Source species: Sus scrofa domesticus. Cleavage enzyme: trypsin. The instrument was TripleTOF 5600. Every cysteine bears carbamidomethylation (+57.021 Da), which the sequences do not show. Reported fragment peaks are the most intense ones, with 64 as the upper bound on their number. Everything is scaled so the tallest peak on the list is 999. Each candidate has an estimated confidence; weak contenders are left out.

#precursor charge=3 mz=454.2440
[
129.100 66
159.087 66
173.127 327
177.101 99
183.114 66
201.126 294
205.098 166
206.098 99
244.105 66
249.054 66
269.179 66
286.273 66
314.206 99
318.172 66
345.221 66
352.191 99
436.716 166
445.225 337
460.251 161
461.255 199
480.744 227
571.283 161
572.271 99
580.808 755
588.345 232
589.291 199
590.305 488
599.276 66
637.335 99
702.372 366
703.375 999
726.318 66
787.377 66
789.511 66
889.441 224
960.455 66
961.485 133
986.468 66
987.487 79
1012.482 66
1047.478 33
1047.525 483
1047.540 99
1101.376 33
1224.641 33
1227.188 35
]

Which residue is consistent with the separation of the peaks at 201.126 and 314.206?
The difference is 113.080, which corresponds to leucine or isoleucine (L/I), residue mass 113.084.

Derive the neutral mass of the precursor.
Multiplying (m/z − 1.00728) by 3 gives a neutral mass of 1359.710 Da.

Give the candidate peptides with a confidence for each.
SLISAWDDGKIR
Estimated confidence: 99%
Competing matches: n/a

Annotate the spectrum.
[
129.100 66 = n/a
159.087 66 = n/a
173.127 327 = a_2
177.101 99 = n/a
183.114 66 = b_2-H2O
201.126 294 = b_2
205.098 166 = n/a
206.098 99 = n/a
244.105 66 = n/a
249.054 66 = n/a
269.179 66 = n/a
286.273 66 = n/a
314.206 99 = b_3
318.172 66 = n/a
345.221 66 = n/a
352.191 99 = y_6^2
436.716 166 = y_7-NH3^2
445.225 337 = y_7^2
460.251 161 = n/a
461.255 199 = n/a
480.744 227 = y_8^2
571.283 161 = n/a
572.271 99 = n/a
580.808 755 = y_10^2
588.345 232 = y_5
589.291 199 = n/a
590.305 488 = n/a
599.276 66 = n/a
637.335 99 = n/a
702.372 366 = n/a
703.375 999 = y_6
726.318 66 = n/a
787.377 66 = n/a
789.511 66 = n/a
889.441 224 = y_7
960.455 66 = n/a
961.485 133 = n/a
986.468 66 = n/a
987.487 79 = n/a
1012.482 66 = n/a
1047.478 33 = n/a
1047.525 483 = y_9
1047.540 99 = n/a
1101.376 33 = n/a
1224.641 33 = n/a
1227.188 35 = n/a
]

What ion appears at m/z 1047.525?
Peak at m/z 1047.525, assigned y_9: the last 9 residues (SAWDDGKIR), charge 1+.